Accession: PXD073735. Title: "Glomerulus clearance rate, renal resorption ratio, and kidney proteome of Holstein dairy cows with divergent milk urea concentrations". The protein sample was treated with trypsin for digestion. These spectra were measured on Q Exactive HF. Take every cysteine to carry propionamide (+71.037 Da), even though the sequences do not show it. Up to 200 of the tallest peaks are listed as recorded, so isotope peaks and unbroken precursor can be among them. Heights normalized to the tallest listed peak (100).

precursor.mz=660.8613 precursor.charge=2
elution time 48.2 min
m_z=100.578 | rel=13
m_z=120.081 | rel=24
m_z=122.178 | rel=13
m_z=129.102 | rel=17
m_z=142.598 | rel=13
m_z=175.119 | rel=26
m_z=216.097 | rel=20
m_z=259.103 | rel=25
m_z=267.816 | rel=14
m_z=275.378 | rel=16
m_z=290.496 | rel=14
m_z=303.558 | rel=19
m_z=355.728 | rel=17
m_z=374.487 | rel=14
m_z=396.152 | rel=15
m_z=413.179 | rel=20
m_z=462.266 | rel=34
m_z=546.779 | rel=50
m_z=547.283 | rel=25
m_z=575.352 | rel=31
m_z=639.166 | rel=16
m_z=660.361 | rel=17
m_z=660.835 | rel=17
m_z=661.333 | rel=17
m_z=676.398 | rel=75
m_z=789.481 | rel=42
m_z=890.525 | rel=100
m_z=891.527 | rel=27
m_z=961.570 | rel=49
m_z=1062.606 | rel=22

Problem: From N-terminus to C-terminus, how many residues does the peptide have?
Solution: It has 13 residues.

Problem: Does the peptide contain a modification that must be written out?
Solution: No, none to report.

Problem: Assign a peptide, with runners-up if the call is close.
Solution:
1. SGNTATLTISSLR 0.99

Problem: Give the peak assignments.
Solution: y1 175.119, int NT 216.097, b3 259.103, b5-H2O 413.179, y4 462.266, y5 575.352, y6 676.398, y7 789.481, y8 890.525, y8+i 891.527, y9 961.570, y10 1062.606

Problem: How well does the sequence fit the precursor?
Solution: Computed m/z 660.8595, giving +2.7 ppm error.